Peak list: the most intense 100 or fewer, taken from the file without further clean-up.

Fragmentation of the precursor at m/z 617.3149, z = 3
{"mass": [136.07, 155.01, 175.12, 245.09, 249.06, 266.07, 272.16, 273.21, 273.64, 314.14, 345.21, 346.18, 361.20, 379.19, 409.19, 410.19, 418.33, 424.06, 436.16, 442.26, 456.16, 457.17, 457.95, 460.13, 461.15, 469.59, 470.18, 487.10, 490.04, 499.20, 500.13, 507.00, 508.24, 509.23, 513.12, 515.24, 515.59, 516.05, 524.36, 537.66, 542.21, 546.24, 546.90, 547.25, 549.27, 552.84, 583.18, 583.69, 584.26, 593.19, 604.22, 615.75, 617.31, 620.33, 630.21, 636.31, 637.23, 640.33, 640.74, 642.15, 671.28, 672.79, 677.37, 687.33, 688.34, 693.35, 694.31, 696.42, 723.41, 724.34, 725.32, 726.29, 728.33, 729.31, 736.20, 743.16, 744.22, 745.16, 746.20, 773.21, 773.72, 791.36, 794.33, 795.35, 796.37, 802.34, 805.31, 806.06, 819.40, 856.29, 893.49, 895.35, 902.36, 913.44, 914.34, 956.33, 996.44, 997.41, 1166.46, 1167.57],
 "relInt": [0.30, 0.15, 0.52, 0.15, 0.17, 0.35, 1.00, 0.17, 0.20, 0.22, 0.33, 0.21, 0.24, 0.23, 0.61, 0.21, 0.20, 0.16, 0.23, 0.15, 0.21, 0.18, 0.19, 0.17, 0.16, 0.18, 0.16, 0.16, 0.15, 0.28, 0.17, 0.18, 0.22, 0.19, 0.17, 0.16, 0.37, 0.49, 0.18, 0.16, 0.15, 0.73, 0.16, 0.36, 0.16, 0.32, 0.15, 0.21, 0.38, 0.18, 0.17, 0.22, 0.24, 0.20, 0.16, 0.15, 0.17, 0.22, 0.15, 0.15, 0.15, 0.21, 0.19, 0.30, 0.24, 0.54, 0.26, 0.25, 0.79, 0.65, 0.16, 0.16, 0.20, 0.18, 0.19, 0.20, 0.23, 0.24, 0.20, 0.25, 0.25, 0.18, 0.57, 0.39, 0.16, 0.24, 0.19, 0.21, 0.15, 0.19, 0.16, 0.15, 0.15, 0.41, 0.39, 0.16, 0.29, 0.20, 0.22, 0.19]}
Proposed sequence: LQHQLGLM(ox)GYFHHPR
Estimated confidence: 0.99
Modified residues: oxidation on M8 | Formula: C84H124N26O20S | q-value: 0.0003 | From protein: Peptidoglycan-binding domain 1 (Tery_4788, Q10VI5) | Residues: 111-125 | Organism: Trichodesmium erythraeum | Neutral mass: 1848.923 Da
Fragment matches: 136.07 -> immonium Y, 175.12 -> y(1), 272.16 -> y(2), 361.20 -> b(3)-H2O, 379.19 -> b(3), 409.19 -> y(3), 410.19 -> y(3) iso1, 546.24 -> y(4), 620.33 -> b(5), 672.79 -> y(11)^2, 677.37 -> b(6), 693.35 -> y(5), 694.31 -> y(5) iso1, 856.29 -> y(6), 913.44 -> y(7)

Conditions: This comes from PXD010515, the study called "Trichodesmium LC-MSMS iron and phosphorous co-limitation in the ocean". Sample source (organism): Trichodesmium erythraeum IMS101. Sample details: strain: IMS101. The digesting enzyme was trypsin. The mass spectrometer used for acquisition was Orbitrap Fusion. The fragment scans are low resolution (about ±0.5 m/z).